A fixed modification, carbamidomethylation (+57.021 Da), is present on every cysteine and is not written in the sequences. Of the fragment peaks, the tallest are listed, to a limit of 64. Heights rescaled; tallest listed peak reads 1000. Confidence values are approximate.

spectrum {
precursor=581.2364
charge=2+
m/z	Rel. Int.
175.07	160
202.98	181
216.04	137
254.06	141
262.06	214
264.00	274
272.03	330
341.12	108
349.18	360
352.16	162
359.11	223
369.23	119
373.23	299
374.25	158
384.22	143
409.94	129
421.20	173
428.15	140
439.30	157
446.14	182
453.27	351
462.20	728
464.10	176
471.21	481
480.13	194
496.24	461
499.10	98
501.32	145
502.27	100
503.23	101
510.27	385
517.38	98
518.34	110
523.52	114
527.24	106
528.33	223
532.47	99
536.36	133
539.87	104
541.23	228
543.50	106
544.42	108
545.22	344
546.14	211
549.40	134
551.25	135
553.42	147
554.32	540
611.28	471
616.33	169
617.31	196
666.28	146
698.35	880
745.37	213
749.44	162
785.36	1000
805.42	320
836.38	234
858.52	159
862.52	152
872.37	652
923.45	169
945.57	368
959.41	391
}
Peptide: DSSSSSDFSSR (almost certain, 99%)
Mods: none
Formula: C44H68N14O23
Calculated mass: 1160.4582 Da
Intensity explained: 38%
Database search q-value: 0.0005
Protein's organism: Mus musculus
Stretches of unproven order: D1-S2, S9-R11
Peaks accounted for: 175.07 y1 or a2, 202.98 b2, 262.06 a3 or y2, 272.03 b3-H2O, 349.18 y3, 359.11 b4-H2O, 446.14 b5-H2O, 464.10 b5, 496.24 y4, 551.25 b6, 611.28 y5, 666.28 b7, 698.35 y6, 785.36 y7, 872.37 y8, 959.41 y9

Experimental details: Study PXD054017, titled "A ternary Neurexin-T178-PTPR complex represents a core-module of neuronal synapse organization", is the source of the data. The study covers Mus musculus and Rattus norvegicus. Digestion was done with trypsin. Low-resolution MS/MS; allow 0.5 m/z on fragment masses.